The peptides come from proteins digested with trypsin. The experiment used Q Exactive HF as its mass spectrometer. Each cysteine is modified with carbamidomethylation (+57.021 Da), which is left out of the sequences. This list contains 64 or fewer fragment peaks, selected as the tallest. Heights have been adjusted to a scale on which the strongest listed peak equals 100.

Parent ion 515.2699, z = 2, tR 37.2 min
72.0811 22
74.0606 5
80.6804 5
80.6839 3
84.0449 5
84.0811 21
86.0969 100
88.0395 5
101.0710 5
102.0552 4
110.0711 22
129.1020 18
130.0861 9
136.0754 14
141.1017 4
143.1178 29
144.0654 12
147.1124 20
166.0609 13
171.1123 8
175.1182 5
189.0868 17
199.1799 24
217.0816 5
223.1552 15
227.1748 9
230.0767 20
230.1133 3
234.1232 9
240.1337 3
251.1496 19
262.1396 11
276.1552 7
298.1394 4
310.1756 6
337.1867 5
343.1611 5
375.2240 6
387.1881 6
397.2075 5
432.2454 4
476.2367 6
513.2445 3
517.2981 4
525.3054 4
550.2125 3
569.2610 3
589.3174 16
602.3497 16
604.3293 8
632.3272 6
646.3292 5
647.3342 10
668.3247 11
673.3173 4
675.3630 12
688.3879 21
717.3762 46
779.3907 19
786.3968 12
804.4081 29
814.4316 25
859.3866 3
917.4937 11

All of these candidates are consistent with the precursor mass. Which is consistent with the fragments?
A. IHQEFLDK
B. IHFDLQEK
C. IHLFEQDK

The answer is B. The b and y ion matches total 5 for A, 7 for B and 4 for C.

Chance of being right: 99%
Peak assignments: 84.0449 (imm. E-H2O); 84.0811 (imm. K-NH3); 86.0969 (imm. L/I); 88.0395 (imm. D); 101.0710 (imm. Q); 102.0552 (imm. E); 110.0711 (imm. H); 129.1020 (y1-H2O+); 130.0861 (y1-NH3+); 147.1124 (y1+); 223.1552 (a2+); 251.1496 (b2+); 276.1552 (y2+); 387.1881 (y3-NH3+); 513.2445 (b4+); 517.2981 (y4+); 632.3272 (y5+); 779.3907 (y6+)
Likely co-fragmented peptide: ILEATQLDK (2+, m/z 515.79): 227.1748 (b2+); 262.1396 (y2+); 375.2240 (y3+); 604.3293 (y5+); 675.3630 (y6+); 804.4081 (y7+); 917.4937 (y8+)